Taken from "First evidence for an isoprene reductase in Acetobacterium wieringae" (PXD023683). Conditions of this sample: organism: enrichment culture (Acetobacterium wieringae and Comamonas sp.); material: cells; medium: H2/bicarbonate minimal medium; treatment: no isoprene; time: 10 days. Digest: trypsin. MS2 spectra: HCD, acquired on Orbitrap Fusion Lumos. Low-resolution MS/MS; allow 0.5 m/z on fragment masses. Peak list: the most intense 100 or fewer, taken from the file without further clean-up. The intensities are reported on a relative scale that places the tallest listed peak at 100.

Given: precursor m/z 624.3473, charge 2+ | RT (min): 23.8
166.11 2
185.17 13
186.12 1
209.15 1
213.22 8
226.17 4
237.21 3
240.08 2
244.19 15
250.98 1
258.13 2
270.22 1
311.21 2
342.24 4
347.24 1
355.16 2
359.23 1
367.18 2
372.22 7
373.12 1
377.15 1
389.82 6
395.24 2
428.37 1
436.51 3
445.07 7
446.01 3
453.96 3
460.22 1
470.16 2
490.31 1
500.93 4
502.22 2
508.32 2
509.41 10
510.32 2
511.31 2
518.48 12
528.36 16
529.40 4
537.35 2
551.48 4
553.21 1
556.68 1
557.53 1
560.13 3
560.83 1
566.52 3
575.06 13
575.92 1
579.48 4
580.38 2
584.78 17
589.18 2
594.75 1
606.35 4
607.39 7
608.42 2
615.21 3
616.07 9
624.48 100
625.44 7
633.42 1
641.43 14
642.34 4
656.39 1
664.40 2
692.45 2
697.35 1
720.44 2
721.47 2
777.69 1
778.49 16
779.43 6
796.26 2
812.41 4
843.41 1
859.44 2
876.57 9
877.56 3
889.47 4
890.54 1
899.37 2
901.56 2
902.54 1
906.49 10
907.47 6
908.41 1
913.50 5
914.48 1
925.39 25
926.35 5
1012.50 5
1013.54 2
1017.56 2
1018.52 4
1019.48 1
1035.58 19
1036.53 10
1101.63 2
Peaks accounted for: {"372.22": "y3", "528.36": "y4", "641.43": "y5", "778.49": "y6", "389.82": "y6^2", "906.49": "y7", "453.96": "y7^2", "1035.58": "y8", "518.48": "y8^2", "575.06": "y9^2", "213.22": "b2", "342.24": "b3", "607.39": "b5", "720.44": "b6", "876.57": "b7", "1101.63": "b9", "551.48": "b9^2", "258.13": "y2-NH3", "355.16": "y3-NH3", "889.47": "y7-NH3", "1017.56": "y8-H2O", "1018.52": "y8-NH3", "859.44": "b7-NH3", "185.17": "a2", "692.45": "a6", "615.21": "precursor-H2O^2", "373.12": "y3 M+1", "529.40": "y4 M+1", "608.42": "b5 M+1", "642.34": "y5 M+1", "779.43": "y6 M+1", "877.56": "b7 M+1", "890.54": "y7-NH3 M+1", "907.47": "y7 M+1", "1019.48": "y8-NH3 M+1", "1036.53": "y8 M+1"}
Putative peptide: VIEQHLRPQQ
Confidence: firm
Mods: none; Calculated monoisotopic mass: 1246.6782 Da; Share of listed intensity explained: 42%; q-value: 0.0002; Observed mass: 1246.680 Da; Order taken from the database: P8-Q9